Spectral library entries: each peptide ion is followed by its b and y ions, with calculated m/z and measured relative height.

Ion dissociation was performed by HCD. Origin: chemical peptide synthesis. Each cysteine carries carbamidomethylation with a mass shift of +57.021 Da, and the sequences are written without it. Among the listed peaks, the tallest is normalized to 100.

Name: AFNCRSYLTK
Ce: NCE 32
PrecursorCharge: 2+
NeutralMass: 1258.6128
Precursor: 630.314
Mz: [147.113, 219.113, 248.160, 333.156, 361.245, 368.663, 450.195, 464.239, 506.737, 521.261, 524.308, 557.261, 594.795, 611.340, 649.287, 736.320, 767.441, 899.383, 927.472, 1012.467, 1041.515, 1113.515, 1188.583]
h: [71, 21, 100, 4, 18, 3, 6, 2, 2, 21, 4, 7, 27, 6, 14, 18, 5, 70, 14, 95, 47, 38, 3]
label: ["y1", "b2", "y2", "b3", "y3", "b6^2", "b7^2", "y7^2", "b8^2", "y8^2", "y4", "b9^2", "y9^2", "y5", "b5", "b6", "y6", "b7", "y7", "b8", "y8", "b9", "y9"]

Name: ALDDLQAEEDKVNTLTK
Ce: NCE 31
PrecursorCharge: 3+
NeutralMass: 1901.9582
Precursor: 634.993
Mz: [147.113, 185.128, 248.160, 300.155, 361.245, 415.182, 524.288, 576.335, 588.809, 624.328, 675.404, 688.357, 727.362, 744.899, 802.412, 859.926, 916.468, 918.525, 1047.568, 1176.611, 1247.648]
h: [27, 55, 16, 11, 4, 5, 4, 5, 8, 18, 7, 19, 4, 15, 26, 100, 9, 5, 6, 9, 12]
label: ["y1", "b2", "y2", "b3", "y3", "b4", "y9^2", "y5", "y10^2", "y11^2", "y6", "y12^2", "b7", "y13^2", "y14^2", "y15^2", "y16^2", "y8", "y9", "y10", "y11"]

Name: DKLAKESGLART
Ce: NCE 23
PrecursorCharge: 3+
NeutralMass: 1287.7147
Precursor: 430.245
Mz: [120.066, 244.129, 259.158, 276.167, 278.676, 302.674, 343.198, 347.204, 357.213, 367.196, 386.714, 415.224, 428.250, 431.243, 460.288, 466.762, 471.766, 517.309, 523.304, 556.345, 604.341, 733.384]
h: [1, 13, 1, 1, 1, 2, 8, 10, 6, 1, 6, 3, 6, 13, 5, 37, 2, 10, 100, 3, 15, 7]
label: ["y1", "b2", "y5^2", "y2", "b5^2", "y6^2", "b6^2", "y3", "b3", "y7^2", "b7^2", "b8^2", "b4", "y8^2", "y4", "y9^2", "b9^2", "y5", "y10^2", "b5", "y6", "y7"]

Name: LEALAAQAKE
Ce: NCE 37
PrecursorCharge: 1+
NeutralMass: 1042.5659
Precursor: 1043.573
Mz: [148.060, 243.134, 276.155, 314.171, 347.193, 427.255, 475.251, 498.292, 546.288, 569.329, 617.325, 697.388, 730.409]
h: [1, 70, 20, 100, 10, 10, 3, 8, 5, 4, 3, 1, 1]
label: ["y1", "b2", "y2", "b3", "y3", "b4", "y4", "b5", "y5", "b6", "y6", "b7", "y7"]

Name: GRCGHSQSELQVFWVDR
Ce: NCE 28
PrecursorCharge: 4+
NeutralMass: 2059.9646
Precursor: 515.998
Mz: [175.119, 288.150, 290.146, 333.807, 361.685, 371.502, 389.214, 392.169, 414.188, 435.685, 500.207, 556.749, 558.260, 568.241, 575.294, 620.778, 655.273, 670.312, 722.362, 743.846, 783.331, 821.430, 999.406, 1112.490]
h: [12, 3, 6, 1, 9, 1, 33, 3, 2, 3, 54, 53, 3, 4, 77, 100, 1, 44, 49, 7, 3, 15, 3, 3]
label: ["y1", "y4^2", "y2", "b9^3", "y5^2", "b10^3", "y3", "b7^2", "b11^3", "b8^2", "b9^2", "b10^2", "b14^3", "b5", "y4", "b11^2", "b6", "b12^2", "y5", "b13^2", "b7", "y6", "b9", "b10"]

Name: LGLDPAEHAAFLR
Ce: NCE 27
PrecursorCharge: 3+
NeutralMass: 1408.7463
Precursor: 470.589
Mz: [171.113, 175.119, 284.197, 357.706, 399.224, 422.227, 435.271, 457.746, 506.272, 563.786, 577.346, 620.328, 648.838, 714.405, 843.447, 914.484, 1011.537]
h: [17, 4, 3, 3, 7, 4, 2, 5, 100, 37, 6, 20, 79, 8, 6, 2, 4]
label: ["b2", "y1", "b3", "y6^2", "b4", "y7^2", "y3", "y8^2", "y9^2", "y10^2", "y5", "y11^2", "y12^2", "y6", "y7", "y8", "y9"]

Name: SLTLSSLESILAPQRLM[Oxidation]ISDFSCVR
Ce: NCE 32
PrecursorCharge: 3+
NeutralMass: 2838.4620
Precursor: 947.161
Mz: [175.119, 201.123, 302.171, 502.287, 589.319, 668.318, 700.345, 812.900, 831.446, 848.419, 904.961, 961.503, 1005.019, 1069.540, 1126.082, 1169.598, 1213.114, 1269.656]
h: [28, 54, 73, 20, 10, 64, 14, 100, 12, 69, 57, 20, 55, 50, 26, 12, 41, 12]
label: ["y1", "b2", "b3", "b5", "b6", "y5", "y11^2", "y13^2", "b8", "y14^2", "y15^2", "y16^2", "y17^2", "y18^2", "y19^2", "y20^2", "y21^2", "y22^2"]

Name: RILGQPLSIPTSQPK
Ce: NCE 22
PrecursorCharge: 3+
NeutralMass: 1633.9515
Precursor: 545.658
Mz: [147.113, 244.166, 270.192, 284.682, 329.182, 333.208, 372.224, 383.277, 385.724, 389.750, 429.240, 433.266, 440.298, 459.256, 485.782, 489.808, 534.308, 538.335, 560.304, 568.357, 657.357, 770.441, 778.493, 857.473, 865.525, 970.557, 978.609, 1067.609]
h: [1, 3, 1, 6, 52, 28, 1, 2, 5, 13, 1, 20, 1, 2, 1, 4, 13, 1, 3, 49, 100, 6, 4, 26, 11, 1, 10, 1]
label: ["y1", "y2", "b2", "b5^2", "y6^2", "b6^2", "y3", "b3", "y7^2", "b7^2", "y8^2", "b8^2", "b4", "y4", "y9^2", "b9^2", "y10^2", "b10^2", "y5", "b5", "y6", "y7", "b7", "y8", "b8", "y9", "b9", "y10"]

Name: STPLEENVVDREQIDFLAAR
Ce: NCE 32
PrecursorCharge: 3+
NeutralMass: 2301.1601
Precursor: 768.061
Mz: [175.119, 189.087, 246.156, 286.140, 317.193, 399.224, 430.277, 577.346, 609.833, 667.347, 692.373, 716.881, 766.415, 805.457, 823.436, 887.958, 933.515, 952.479, 1009.021, 1057.547, 1062.558]
h: [10, 14, 2, 2, 4, 2, 3, 27, 27, 12, 13, 27, 14, 6, 33, 51, 2, 100, 46, 63, 2]
label: ["y1", "b2", "y2", "b3", "y3", "b4", "y4", "y5", "y10^2", "y11^2", "y6", "y12^2", "y13^2", "y7", "y14^2", "y15^2", "y8", "y16^2", "y17^2", "y18^2", "y9"]

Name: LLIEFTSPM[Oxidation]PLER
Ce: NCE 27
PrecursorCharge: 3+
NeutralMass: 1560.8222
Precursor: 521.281
Mz: [175.119, 227.175, 257.653, 379.697, 514.298, 661.334, 724.876, 758.387, 845.419, 946.466, 1093.535]
h: [11, 68, 7, 19, 100, 6, 5, 21, 6, 9, 6]
label: ["y1", "b2", "y4^2", "y6^2", "y4", "y5", "y12^2", "y6", "y7", "y8", "y9"]

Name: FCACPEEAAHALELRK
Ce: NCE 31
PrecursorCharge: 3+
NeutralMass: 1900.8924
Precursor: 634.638
Mz: [147.113, 308.106, 379.143, 416.298, 433.764, 469.283, 545.341, 569.322, 633.844, 658.425, 682.370, 729.462, 762.385, 797.904, 866.521, 877.919, 878.401, 937.558, 1008.595, 1137.637, 1363.733]
h: [9, 33, 12, 8, 3, 2, 6, 9, 2, 9, 100, 14, 38, 57, 18, 12, 14, 7, 9, 3, 13]
label: ["y1", "b2", "b3", "y3", "y7^2", "y8^2", "y4", "y10^2", "y11^2", "y5", "y12^2", "y6", "y13^2", "y14^2", "y7", "y15^2", "b15^2", "y8", "y9", "y10", "y12"]

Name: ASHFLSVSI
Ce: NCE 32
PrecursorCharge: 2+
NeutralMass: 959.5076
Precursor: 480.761
Mz: [110.071, 132.102, 219.134, 296.135, 415.214, 443.204, 556.288, 643.320, 742.388, 829.420]
h: [11, 83, 100, 50, 17, 55, 30, 36, 7, 8]
label: ["Imm-H", "y1", "y2", "b3", "b8^2", "b4", "b5", "b6", "b7", "b8"]

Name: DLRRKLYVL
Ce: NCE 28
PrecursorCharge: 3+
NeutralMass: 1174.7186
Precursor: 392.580
Mz: [132.102, 231.170, 335.211, 391.753, 473.285, 507.318, 522.819, 782.500, 945.563]
h: [55, 4, 6, 12, 99, 3, 100, 1, 3]
label: ["y1", "y2", "b5^2", "b6^2", "b7^2", "y4", "b8^2", "b6", "b7"]

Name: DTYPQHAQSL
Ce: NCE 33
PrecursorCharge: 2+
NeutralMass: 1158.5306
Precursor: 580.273
Mz: [110.071, 132.102, 217.082, 219.134, 347.193, 380.145, 390.704, 407.180, 418.230, 472.235, 477.198, 555.289, 683.347, 742.315, 780.400, 813.353, 941.411, 943.463, 1028.443]
h: [12, 21, 41, 47, 4, 2, 23, 1, 1, 9, 1, 40, 5, 3, 100, 9, 8, 17, 2]
label: ["Imm-H", "y1", "b2", "y2", "y3", "b3", "y7^2", "b7^2", "y4", "y8^2", "b4", "y5", "y6", "b6", "y7", "b7", "b8", "y8", "b9"]